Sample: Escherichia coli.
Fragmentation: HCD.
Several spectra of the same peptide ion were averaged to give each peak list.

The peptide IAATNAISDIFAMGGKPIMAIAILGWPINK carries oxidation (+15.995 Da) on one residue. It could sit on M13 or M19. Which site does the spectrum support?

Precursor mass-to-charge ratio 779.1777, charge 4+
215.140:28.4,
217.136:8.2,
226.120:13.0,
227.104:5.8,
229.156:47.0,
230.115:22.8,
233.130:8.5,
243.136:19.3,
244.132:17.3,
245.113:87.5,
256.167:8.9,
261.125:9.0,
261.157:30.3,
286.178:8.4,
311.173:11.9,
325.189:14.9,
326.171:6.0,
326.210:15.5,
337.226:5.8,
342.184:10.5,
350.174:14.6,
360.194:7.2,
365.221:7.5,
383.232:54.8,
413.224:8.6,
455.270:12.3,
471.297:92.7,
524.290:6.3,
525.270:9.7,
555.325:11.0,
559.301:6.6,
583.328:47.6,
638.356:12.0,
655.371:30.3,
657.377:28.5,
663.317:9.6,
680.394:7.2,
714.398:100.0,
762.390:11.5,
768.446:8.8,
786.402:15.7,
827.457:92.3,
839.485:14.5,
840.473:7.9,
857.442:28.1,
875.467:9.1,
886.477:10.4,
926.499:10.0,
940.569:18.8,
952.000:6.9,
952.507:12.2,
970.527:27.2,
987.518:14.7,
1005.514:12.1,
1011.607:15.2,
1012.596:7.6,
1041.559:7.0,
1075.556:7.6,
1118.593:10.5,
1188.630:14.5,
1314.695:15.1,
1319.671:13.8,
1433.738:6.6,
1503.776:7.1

With the modification on M19 there is a fit to b18++ at 886.477 and b13 at 1319.671; with it on M13 there is not. Site assignment: M19 (IAATNAISDIFAMGGKPIM(+15.99)AIAILGWPINK).

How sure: strong, 95%
Interpreted peaks:
mz,ion
261.157,y2
471.297,y4
657.377,y5
714.398,y6
940.569,y8
1011.607,y9
256.167,b3
857.442,b9
970.527,b10
1188.630,b12
1319.671,b13
886.477,b18++
244.132,y2-NH3
768.446,y14-NH3++
524.290,b6-H2O
525.270,b6-NH3
638.356,b7-NH3
952.507,b10-H2O
233.130,internal-IM(+15.99)-CO
261.125,internal-IM(+15.99)
325.189,internal-PIN
1012.596,y9 isotope